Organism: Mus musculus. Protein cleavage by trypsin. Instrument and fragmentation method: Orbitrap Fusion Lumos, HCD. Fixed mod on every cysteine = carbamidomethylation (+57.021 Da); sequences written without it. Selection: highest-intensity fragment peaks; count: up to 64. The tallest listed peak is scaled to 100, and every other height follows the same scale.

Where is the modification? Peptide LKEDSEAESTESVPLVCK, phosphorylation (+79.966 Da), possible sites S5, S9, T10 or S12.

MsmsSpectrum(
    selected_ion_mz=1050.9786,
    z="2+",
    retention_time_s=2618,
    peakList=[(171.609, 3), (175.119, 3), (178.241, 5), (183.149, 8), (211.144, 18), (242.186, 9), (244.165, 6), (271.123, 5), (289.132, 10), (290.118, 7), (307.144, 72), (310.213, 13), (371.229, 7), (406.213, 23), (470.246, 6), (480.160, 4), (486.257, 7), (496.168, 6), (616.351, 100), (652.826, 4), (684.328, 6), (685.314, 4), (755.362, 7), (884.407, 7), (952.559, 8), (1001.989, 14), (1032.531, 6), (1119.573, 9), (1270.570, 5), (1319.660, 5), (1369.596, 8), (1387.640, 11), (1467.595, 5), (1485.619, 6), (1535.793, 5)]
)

Placement on S5 fits y10 at 1119.573 and y12 at 1319.660; placement on S9 does not. Ion(s) y10 at 1119.573 and y12 at 1319.660: match for S5, no match for T10. y10 at 1119.573 and y12 at 1319.660 will fit S5 but will not fit S12. LKEDS(ph)EAESTESVPLVCK, with S5 as the site.

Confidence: 99%
Fragment matches: int. PL-CO 183.149, int. PL 211.144, b2 242.186, y2-H2O 289.132, y2-NH3 290.118, y2 307.144, int. VPL 310.213, b3 371.229, y3 406.213, int. PLVC 470.246, b4 486.257, y5 616.351, b6-H3PO4 684.328, b7-H3PO4 755.362, b8-H3PO4 884.407, precursor-H3PO4 2+ 1001.989, y10 1119.573, y12 1319.660, b13-H2O 1467.595